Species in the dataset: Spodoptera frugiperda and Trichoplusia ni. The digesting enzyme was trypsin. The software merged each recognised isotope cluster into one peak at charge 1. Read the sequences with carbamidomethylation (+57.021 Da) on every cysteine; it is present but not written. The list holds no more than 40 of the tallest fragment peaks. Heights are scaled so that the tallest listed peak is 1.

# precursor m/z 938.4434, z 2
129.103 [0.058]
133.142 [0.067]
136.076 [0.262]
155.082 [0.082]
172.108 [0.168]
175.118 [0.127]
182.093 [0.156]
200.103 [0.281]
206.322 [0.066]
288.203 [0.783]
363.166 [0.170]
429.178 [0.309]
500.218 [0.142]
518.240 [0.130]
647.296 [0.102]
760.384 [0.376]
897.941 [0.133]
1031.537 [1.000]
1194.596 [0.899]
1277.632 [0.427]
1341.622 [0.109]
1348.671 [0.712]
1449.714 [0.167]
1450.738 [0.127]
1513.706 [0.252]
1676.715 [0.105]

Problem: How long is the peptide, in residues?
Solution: 16 residues in total.

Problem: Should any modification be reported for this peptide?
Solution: Yes; oxidation on M6.

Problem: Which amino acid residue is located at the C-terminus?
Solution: Arginine (R)

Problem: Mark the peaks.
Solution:
* 175.12 = y1 +R
* 288.20 = y2 +L
* 647.30 = y5 +EDD
* 760.38 = y6 +L
* 1031.54 = y9 +GTL
* 1194.60 = y10 +Y
* 1341.62 = y11 +M[Oxidation]
* 1513.71 = y13 +TA
* 200.10 = b2 +QA
* 363.17 = b3 +Y
* 1277.63 = y11-CH4SO
* 1348.67 = y12-CH4SO
* 1449.71 = y13-CH4SO
* 182.09 = b2-H2O
* 172.11 = a2
* 136.08 = Y immonium

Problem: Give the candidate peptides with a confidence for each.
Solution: QAYTAM[Oxidation]YGTLLEDDLR
Est. probability: 0.99